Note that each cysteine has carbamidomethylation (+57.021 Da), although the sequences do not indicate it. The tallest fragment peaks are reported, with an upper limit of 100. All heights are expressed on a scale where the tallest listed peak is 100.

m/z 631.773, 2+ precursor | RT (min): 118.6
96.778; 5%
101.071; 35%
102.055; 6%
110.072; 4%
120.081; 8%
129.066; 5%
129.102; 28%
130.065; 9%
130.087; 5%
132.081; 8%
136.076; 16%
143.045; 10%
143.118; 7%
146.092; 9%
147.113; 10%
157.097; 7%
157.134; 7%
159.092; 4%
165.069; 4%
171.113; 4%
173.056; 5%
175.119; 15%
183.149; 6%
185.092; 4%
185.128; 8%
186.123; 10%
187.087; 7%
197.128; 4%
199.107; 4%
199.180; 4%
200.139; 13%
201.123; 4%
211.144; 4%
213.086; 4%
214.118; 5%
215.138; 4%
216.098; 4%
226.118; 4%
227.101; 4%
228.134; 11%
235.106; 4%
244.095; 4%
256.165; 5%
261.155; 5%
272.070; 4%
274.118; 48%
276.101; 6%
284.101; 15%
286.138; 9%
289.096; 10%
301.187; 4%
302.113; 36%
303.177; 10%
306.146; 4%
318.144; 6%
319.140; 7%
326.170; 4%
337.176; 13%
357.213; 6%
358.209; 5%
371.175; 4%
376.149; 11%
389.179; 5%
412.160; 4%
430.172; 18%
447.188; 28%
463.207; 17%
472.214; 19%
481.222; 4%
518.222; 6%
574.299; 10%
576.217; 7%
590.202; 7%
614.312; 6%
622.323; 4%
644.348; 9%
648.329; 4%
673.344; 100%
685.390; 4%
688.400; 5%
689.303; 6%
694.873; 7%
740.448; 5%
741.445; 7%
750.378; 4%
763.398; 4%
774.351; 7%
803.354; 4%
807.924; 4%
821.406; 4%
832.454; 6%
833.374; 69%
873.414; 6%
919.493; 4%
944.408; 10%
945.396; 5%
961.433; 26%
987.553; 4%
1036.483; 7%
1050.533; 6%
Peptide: DWQCPICGAR (high, 99%)
Chemical formula: C52H79N17O16S2; Monoisotopic mass: 1261.5332 Da; Intensity explained: 47%; Bonds covered: 6 of 9; Observed mass: 1261.531 Da; Residues whose order the peaks leave open: D1-W2, P5-I6, G8-A9
Matched peaks:
- 175.12: y1
- 303.18: y3
- 463.21: y4
- 673.34: y6
- 337.18: y6(2+)
- 833.37: y7
- 961.43: y8
- 481.22: y8(2+)
- 302.11: b2
- 430.17: b3
- 590.20: b4
- 944.41: y8-17
- 284.10: b2-18
- 412.16: b3-18
- 274.12: a2
- 129.07: GA internal
- 183.15: PI-28 internal
- 211.14: PI internal
- 289.10: QC internal
- 371.18: CPI internal
- 101.07: Q immonium
- 159.09: W immonium

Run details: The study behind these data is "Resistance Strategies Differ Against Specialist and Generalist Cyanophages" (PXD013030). The proteins underwent trypsin digestion. The spectra come from Q Exactive, and fragmentation was by HCD.